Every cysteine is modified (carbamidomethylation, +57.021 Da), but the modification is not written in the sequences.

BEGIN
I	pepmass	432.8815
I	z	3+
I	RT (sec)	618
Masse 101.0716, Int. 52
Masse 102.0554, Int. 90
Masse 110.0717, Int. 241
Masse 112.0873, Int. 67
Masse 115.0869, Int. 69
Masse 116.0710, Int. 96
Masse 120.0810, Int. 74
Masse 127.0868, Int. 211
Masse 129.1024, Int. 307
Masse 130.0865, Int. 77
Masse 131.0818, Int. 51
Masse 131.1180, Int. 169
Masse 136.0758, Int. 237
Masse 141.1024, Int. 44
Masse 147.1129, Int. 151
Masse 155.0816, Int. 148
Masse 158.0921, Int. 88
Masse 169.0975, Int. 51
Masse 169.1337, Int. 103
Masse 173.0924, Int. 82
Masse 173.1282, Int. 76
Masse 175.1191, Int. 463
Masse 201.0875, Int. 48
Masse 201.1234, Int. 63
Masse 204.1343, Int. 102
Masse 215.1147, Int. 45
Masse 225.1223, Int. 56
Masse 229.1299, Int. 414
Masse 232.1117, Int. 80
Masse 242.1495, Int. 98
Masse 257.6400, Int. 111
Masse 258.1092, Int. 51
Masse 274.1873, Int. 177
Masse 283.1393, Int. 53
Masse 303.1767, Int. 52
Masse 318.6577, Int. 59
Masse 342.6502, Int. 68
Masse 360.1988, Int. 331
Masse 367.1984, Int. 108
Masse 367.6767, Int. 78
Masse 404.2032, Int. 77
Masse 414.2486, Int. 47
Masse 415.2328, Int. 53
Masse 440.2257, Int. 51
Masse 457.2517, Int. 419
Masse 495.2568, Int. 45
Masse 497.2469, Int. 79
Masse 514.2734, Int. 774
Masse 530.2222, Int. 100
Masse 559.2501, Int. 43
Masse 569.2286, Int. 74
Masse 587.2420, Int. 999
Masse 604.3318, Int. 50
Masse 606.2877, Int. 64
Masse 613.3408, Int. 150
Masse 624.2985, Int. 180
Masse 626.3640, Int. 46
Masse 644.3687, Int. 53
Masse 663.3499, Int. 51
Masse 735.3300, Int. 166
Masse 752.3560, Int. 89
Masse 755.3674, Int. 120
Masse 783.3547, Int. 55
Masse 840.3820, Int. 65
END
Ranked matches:
1) DREEGPVGPGQR (prob. 99%)
Elemental formula: C52H85N19O20; Theoretical neutral mass: 1295.6218 Da; Share of listed intensity explained: 56%; Backbone bonds with an ion: 8 of 11; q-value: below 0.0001; Source protein: DEAD/DEAH box helicase (MXAN_4864, Q1D2V0); Taxon: Myxococcus xanthus; Precursor neutral mass: 1295.623 Da; Order not fixed by the main ion series: D1-E4
Labelled peaks: y_1 (175.1191); y_2 (303.1767); y_3 (360.1988); y_4 (457.2517); y_4²⁺ (229.1299); y_5 (514.2734); y_5²⁺ (257.6400); y_6 (613.3408); b_4 (530.2222); b_5 (587.2420); b_6²⁺ (342.6502); b_8 (840.3820); y_1-NH3 (158.0921); y_4-NH3 (440.2257); y_5-NH3 (497.2469); b_5-H2O (569.2286); a_5 (559.2501); internal-GP-CO (127.0868); internal-GP (155.0816); internal-PGQ (283.1393); immonium Q (101.0716); immonium E (102.0554); immonium R-NH3 (112.0873)

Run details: The sample was obtained from Myxococcus xanthus DK 1622. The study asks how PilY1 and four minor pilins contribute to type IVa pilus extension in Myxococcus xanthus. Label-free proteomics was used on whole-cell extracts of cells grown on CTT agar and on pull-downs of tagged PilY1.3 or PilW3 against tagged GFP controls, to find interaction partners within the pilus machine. Recorded for this sample: strain: DK1622 derivative. Proteolysis: trypsin. Spectra from Q Exactive.